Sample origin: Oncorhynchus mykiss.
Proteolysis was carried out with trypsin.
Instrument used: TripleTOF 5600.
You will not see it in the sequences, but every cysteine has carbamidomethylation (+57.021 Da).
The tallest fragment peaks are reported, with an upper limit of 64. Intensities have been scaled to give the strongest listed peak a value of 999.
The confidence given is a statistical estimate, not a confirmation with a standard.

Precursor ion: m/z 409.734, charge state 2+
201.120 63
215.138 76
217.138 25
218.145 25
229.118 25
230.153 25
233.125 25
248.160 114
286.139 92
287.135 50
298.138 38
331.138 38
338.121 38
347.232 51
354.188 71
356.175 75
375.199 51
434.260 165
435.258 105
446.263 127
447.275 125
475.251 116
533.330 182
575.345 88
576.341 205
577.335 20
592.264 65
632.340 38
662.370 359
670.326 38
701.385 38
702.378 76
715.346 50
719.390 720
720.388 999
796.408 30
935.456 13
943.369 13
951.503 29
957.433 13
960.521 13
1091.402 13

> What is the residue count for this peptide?
8 residues in total.

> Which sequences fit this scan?
VGEVSVTK
Probability correct: 99%

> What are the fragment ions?
248.160 y2; 347.232 y3; 434.260 y4; 533.330 y5; 662.370 y6; 719.390 y7; 286.139 b3; 701.385 y7-H2O; 229.118 internal EV

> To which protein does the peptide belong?
60 kDa heat shock protein, mitochondrial (LOC110520236, A0A8C7QIJ8), residues 355 to 362 (shared; other genes: 3).